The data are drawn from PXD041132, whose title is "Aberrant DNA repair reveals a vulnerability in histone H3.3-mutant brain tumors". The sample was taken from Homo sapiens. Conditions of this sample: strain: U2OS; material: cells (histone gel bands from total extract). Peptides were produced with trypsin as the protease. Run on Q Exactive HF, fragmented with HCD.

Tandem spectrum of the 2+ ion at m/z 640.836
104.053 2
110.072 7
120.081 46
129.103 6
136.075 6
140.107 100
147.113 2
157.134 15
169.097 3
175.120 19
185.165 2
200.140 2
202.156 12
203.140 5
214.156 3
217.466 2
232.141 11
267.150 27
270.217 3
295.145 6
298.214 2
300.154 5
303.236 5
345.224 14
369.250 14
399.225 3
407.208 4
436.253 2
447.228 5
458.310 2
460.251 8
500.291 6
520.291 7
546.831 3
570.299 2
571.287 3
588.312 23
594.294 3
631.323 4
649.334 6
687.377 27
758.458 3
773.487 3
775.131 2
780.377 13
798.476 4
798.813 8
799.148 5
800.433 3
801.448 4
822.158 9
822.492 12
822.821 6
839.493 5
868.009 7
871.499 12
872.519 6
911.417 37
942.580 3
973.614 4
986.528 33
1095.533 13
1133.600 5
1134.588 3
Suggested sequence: FFDK[+56.0262]VQDLGR
Reliability: strong
Mods: propionylation on K4 | Molecular formula: C59H89N15O17 | Calculated monoisotopic mass: 1279.6561 Da | Bonds covered: 9 of 9 | Precursor neutral mass: 1279.657 Da | Order not fixed by the main ion series: none
Peak identities: 175.120 (y1), 232.141 (y2), 345.224 (y3), 460.251 (y4), 588.312 (y5), 687.377 (y6), 871.499 (y7), 436.253 (y7^2), 986.528 (y8), 1133.600 (y9), 295.145 (b2), 594.294 (b4), 570.299 (y5-H2O), 571.287 (y5-NH3), 267.150 (a2), 399.225 (internal DK[+56.0262]V), 120.081 (imm. F)